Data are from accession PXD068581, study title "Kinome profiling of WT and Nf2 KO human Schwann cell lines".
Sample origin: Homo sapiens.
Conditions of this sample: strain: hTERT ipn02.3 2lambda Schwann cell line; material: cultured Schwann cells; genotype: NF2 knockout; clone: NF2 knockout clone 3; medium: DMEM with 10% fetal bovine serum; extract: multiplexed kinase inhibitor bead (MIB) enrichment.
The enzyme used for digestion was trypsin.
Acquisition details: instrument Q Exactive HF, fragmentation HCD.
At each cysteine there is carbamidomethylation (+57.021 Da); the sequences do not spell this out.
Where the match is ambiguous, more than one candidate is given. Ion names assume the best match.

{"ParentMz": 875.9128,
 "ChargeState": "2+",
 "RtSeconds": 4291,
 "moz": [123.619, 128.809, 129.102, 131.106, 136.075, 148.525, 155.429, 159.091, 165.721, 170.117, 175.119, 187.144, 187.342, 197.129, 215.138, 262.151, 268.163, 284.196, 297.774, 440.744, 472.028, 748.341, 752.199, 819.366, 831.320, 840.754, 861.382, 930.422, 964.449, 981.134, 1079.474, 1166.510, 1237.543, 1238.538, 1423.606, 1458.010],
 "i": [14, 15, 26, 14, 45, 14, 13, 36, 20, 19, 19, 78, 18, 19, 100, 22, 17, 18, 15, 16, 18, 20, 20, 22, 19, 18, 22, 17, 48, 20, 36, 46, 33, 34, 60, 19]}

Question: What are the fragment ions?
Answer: y1 at 175.12, y2 at 262.15, y9 at 964.45, y10 at 1079.47, y11 at 1166.51, y12 at 1237.54, y14 at 1423.61, b2 at 215.14, b2-H2O at 197.13, a2 at 187.14, LIG internal at 284.20, y12 isotope at 1238.54

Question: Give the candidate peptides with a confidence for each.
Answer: TLIGEASDGGTMENLSR
Posterior probability: 99%

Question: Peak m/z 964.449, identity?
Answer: The peak at m/z 964.449 is assigned to y9, which represents the last 9 residues (GGTMENLSR), charge 1+.

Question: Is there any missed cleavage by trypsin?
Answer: Missed cleavages: none.

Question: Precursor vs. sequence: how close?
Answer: Calculated m/z: 875.9174; error: -5.3 ppm.

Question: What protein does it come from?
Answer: Beclin-1 (BECN1, Q14457), residues 98 to 114.